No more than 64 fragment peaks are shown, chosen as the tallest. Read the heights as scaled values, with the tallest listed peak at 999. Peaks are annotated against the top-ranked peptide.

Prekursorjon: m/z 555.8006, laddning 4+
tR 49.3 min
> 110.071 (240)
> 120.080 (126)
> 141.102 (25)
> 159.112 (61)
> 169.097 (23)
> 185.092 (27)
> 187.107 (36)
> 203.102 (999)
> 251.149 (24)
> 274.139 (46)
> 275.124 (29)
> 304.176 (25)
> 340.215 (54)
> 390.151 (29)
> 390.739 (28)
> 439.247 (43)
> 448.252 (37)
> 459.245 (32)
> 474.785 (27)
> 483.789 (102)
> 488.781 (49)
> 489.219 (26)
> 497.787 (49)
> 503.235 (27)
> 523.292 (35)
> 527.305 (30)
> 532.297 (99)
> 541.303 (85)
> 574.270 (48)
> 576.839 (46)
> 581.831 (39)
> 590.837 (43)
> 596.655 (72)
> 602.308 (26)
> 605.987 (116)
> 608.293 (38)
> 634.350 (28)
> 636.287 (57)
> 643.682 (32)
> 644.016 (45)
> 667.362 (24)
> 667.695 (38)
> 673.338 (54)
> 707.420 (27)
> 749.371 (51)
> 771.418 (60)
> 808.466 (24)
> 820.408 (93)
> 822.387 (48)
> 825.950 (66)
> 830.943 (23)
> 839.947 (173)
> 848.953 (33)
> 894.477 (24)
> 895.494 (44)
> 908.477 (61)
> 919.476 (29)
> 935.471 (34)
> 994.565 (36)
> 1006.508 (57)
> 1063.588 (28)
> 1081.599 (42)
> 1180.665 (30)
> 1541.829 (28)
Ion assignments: 203.10 y(2) +PS | 274.14 y(3) +A | 848.95 b(15) 2+ | 185.09 y(2)-H2O | 169.10 b(3)-H2O 2+ | 707.42 b(6)-H2O | 808.47 b(7)-H2O | 895.49 b(8)-H2O | 448.25 b(8)-H2O 2+ | 994.57 b(9)-H2O | 497.79 b(9)-H2O 2+ | 1081.60 b(10)-H2O | 541.30 b(10)-H2O 2+ | 1180.67 b(11)-H2O | 590.84 b(11)-H2O 2+ | 1541.83 b(14)-H2O | 771.42 b(14)-H2O 2+ | 839.95 b(15)-H2O 2+ | 908.48 b(16)-H2O 2+ | 159.11 internal SV-CO | 187.11 internal SV | 251.15 internal HL | 275.12 internal HH | 390.15 internal DHH | 459.25 internal HHLA | 489.22 internal VDHH | 503.24 internal DHHL | 110.07 Imm-H | 120.08 Imm-F
Top hit: EPKRTLTSVSVFVDHHLAPS
Conf.: 60%
Observed mass: 2219.173 Da

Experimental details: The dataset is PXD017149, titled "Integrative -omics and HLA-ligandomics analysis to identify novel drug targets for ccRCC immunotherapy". Biological source: Homo sapiens. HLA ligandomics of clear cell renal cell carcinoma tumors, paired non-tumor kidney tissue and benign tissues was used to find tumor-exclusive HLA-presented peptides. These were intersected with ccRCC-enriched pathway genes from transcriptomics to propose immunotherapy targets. Sample conditions: material: tumor tissue; clinical group: clear cell renal cell carcinoma; extract: HLA class II peptides (Tü39 and L243 immunoprecipitation). Digestion enzyme: none used. The instrument was LTQ Orbitrap, and the fragmentation method was HCD.